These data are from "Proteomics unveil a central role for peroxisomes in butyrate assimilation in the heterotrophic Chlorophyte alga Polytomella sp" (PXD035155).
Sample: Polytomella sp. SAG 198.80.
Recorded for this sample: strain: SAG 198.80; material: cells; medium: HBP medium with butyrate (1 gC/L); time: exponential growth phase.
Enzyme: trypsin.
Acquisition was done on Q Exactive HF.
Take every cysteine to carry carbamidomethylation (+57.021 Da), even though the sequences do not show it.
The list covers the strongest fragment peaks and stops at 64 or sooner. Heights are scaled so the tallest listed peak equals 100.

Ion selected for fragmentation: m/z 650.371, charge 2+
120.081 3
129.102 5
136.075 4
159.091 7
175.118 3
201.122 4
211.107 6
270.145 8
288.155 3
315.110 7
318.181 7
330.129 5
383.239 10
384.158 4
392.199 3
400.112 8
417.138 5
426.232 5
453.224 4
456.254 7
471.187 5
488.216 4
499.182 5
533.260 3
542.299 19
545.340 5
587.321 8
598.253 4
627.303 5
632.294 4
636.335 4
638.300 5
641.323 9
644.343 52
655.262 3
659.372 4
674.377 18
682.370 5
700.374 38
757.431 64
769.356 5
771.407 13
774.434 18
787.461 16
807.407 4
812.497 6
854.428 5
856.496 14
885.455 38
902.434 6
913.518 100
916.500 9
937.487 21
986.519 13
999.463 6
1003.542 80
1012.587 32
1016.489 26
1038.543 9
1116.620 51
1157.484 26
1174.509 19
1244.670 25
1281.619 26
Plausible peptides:
* SSIVGVLGGGQLGR, probability 0.98
Formula: C55H98N18O18 | Theoretical neutral mass: 1298.7306 Da | Bond coverage: 7 of 13 | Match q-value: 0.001 | Protein match: ATP-grasp domain-containing protein (PPAR00522_LOCUS8737, A0A7S0V287) | Neutral mass: 1298.727 Da | Residues whose order the peaks leave open: S1-I3, G9-G13
Peak assignments: y10 at 913.518, y8 at 757.431, y7 at 644.343, y11 at 1012.587, y9 at 856.496, y6 at 587.321, b3-H2O at 270.145, y4-NH3 at 456.254, b5-H2O at 426.232, y1 at 175.118, b3 at 288.155